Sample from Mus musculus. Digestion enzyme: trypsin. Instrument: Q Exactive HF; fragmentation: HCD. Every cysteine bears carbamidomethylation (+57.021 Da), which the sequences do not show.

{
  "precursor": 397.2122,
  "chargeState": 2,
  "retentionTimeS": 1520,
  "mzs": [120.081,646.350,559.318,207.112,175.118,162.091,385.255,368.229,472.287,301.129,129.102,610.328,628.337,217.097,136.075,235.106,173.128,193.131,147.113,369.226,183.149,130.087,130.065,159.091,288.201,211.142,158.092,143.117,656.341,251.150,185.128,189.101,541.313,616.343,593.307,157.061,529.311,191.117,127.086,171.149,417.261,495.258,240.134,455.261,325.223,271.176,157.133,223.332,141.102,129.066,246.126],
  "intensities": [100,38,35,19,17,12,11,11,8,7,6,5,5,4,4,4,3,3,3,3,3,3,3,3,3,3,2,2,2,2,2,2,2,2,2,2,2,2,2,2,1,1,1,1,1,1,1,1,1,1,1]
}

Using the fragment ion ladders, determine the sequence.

For the precursor at m/z 397.2122 in charge state 2+, the neutral mass is 792.410 Da.

The y series is read from the C-terminus and starts from water plus a proton (19.018):
y1 175.118: +156.100 = R
y2 288.201: +113.083 = L/I
y3 385.255: +97.054 = P
y4 472.287: +87.032 = S
y5 559.318: +87.031 = S
y6 646.350: +87.032 = S
The last y ion falls 147.07 short of MH+, which corresponds to F

For the matched peptide, FSSSPLR, the calculated mass is 792.413 Da. The masses do not tell L from I, so that choice is not read from the ladders.

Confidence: 99%
Marked peaks:
mz,ion
175.118,y1
288.201,y2
385.255,y3
472.287,y4
559.318,y5
646.350,y6
235.106,b2
158.092,y1-NH3
271.176,y2-NH3
368.229,y3-NH3
455.261,y4-NH3
541.313,y5-H2O
628.337,y6-H2O
217.097,b2-H2O
207.112,a2
183.149,internal PL-CO
211.142,internal PL
120.081,immonium F